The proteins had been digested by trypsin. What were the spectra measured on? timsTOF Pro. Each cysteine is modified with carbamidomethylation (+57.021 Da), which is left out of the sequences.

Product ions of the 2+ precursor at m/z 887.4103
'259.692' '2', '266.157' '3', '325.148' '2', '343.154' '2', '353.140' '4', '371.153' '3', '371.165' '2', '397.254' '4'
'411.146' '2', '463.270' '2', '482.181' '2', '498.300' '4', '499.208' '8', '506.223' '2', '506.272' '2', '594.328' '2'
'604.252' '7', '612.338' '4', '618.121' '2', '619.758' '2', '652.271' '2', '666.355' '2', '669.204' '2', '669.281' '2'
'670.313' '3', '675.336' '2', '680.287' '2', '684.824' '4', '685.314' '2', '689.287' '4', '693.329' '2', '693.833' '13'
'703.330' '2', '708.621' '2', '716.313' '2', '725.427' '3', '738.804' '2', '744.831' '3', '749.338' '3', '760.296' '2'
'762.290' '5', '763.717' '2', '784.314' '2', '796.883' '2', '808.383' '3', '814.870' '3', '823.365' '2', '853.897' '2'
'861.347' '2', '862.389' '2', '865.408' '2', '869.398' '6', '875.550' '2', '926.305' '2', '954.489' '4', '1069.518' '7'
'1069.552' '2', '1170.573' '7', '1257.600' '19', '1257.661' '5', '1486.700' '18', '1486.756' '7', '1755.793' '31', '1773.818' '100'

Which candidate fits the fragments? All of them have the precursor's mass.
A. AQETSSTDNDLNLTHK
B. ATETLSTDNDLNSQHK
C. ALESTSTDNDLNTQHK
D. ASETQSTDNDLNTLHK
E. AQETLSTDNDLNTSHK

Candidate D, ASETQSTDNDLNTLHK. Count the b and y ions that match: 8 for A, 0 for B, 0 for C, 12 for D and 0 for E.

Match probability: 99%
Explained peaks:
| m/z | ion |
|---|---|
| 266.157 | y2-H2O+ |
| 371.153 | b4-H2O+ |
| 397.254 | y3+ |
| 498.300 | y4+ |
| 499.208 | b5-H2O+ |
| 594.328 | y5-H2O+ |
| 604.252 | b6+ |
| 612.338 | y5+ |
| 684.824 | y12-NH3++ |
| 693.329 | y12++ |
| 725.427 | y6+ |
| 808.383 | y14++ |
| 954.489 | y8+ |
| 1069.518 | y9+ |
| 1170.573 | y10+ |
| 1257.600 | y11+ |
| 1486.700 | y13+ |
| 1773.818 | prec+ |